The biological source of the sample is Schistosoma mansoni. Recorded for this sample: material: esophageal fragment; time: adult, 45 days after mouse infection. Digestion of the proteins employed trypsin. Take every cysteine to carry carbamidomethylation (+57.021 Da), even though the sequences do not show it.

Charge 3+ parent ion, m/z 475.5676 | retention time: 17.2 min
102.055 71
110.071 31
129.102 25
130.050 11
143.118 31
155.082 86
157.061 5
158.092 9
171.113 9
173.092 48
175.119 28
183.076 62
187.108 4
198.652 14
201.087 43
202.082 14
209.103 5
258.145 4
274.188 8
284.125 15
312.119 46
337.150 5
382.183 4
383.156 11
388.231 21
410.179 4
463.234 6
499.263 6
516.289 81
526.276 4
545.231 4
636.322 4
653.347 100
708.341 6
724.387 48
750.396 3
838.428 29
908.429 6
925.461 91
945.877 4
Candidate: EAEAVSNAHQNVR (almost certain)
Modified residues: none
Chemical formula: C57H93N21O22
Calculated monoisotopic mass: 1423.6804 Da
Share of listed intensity explained: 82%
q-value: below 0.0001
Protein match: Putative membrane traffic protein (G4V9S3)
Protein positions: 89-101
Measured neutral mass: 1423.681 Da
Stretches of unproven order: E1-A2, E3-V5
Fragment matches:
102.055 71 a1
110.071 31 immonium H
129.102 25 ?
130.050 11 ?
143.118 31 AV-CO internal
155.082 86 ?
157.061 5 ?
158.092 9 y1-NH3
171.113 9 AV internal
173.092 48 a2
175.119 28 y1
183.076 62 b2-H2O
187.108 4 VS internal
198.652 14 ?
201.087 43 b2
202.082 14 SN internal
209.103 5 AH internal
258.145 4 AVS internal
274.188 8 y2
284.125 15 ?
312.119 46 b3-H2O
337.150 5 ?
382.183 4 ?
383.156 11 b4-H2O
388.231 21 y3
410.179 4 SNAH internal
463.234 6 y8²⁺
499.263 6 y4-NH3
516.289 81 y4
526.276 4 ?
545.231 4 ?
636.322 4 y5-NH3
653.347 100 y5
708.341 6 ?
724.387 48 y6
750.396 3 ?
838.428 29 y7
908.429 6 y8-NH3
925.461 91 y8
945.877 4 ?